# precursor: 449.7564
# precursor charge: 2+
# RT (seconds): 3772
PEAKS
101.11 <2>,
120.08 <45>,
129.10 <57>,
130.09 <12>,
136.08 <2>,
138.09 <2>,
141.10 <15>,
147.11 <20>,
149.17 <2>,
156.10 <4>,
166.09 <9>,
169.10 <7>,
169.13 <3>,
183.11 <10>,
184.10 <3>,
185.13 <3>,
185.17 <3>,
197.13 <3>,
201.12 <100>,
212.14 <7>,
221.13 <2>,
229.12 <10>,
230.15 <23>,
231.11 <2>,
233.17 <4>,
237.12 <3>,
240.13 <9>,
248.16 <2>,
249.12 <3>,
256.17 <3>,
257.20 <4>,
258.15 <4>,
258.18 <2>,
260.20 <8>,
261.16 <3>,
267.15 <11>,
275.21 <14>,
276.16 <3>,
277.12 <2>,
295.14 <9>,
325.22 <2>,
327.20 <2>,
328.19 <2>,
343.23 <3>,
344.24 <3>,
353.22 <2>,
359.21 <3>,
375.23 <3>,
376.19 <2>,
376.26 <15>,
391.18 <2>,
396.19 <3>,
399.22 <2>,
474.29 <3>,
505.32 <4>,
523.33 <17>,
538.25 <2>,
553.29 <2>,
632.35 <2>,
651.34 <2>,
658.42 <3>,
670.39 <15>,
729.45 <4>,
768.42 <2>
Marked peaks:
y1 +K: 147.11
y2 +K: 275.21
y3 +T: 376.26
y4 +F: 523.33
y5 +F: 670.39
b2 +DL: 229.12
b3 +F: 376.19
y1-H2O: 129.10
y1-NH3: 130.09
y2-H2O: 257.20
y2-NH3: 258.18
y4-H2O: 505.32
a2: 201.12
int. TK-H2O: 212.14
int. FT-CO: 221.13
int. TK: 230.15
int. FT-H2O: 231.11
int. FT: 249.12
int. FF-CO: 267.15
int. FF: 295.14
int. FFT: 396.19
K immonium: 101.11
F immonium: 120.08
Sequence: DLFFTKK 0.95
Modified residues: none
Molecular formula: C44H67N9O11
Precursor mass error: +2.5 ppm
Intensity explained: 72%
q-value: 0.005
Protein: Cytidylyltransferase (spsF, D5RFG0)
Protein's organism: Fusobacterium nucleatum
Observed mass: 897.498 Da
Order not shown by the fragments: D1-L2

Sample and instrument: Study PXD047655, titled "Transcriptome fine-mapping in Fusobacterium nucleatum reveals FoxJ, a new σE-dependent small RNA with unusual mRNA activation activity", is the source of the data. Taxon: Fusobacterium nucleatum subsp. nucleatum ATCC 23726. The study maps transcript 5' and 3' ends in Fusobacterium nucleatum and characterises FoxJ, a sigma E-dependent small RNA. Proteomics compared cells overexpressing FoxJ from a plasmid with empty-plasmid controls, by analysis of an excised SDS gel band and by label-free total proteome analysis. The sample: strain: ATCC 23726; material: cells; genome: NZ_CP028109.1. Protein digestion was performed with trypsin. Instrument used: Orbitrap Fusion. Fragmentation used: HCD.